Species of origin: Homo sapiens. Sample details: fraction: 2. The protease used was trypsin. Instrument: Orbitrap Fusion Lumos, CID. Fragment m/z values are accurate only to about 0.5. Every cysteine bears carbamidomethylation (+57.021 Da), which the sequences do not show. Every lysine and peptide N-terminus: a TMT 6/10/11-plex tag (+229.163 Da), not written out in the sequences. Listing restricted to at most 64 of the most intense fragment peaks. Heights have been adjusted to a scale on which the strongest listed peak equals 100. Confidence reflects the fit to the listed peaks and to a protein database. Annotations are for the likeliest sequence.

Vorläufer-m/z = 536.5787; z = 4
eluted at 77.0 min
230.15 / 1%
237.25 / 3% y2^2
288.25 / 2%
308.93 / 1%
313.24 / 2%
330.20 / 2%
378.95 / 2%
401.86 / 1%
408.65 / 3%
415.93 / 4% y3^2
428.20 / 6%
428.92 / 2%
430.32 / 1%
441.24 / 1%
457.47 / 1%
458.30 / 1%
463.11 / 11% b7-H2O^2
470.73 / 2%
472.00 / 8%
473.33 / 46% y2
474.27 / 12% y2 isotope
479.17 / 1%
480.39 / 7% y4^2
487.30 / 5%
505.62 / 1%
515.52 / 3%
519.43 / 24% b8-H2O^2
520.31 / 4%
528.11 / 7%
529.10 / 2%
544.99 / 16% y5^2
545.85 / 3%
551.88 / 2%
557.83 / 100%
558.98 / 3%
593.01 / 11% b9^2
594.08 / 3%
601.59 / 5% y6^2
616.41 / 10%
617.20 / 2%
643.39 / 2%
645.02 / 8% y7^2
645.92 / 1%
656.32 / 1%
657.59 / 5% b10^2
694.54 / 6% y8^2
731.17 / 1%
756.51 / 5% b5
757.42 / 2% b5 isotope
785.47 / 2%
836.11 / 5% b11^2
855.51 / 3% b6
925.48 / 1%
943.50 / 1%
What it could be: {"QGEVIVSIEEKPK": "confident, 99%"}
Elemental formula: C88[13C]12H170N19[15N]3O28; Calculated monoisotopic mass: 2142.2869 Da; Error: -0.5 ppm; Matched intensity: 47%; Bond coverage: 7 of 12; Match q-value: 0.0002; Source protein: Nuclear autoantigenic sperm protein (NASP, P49321); Position in protein: 263-275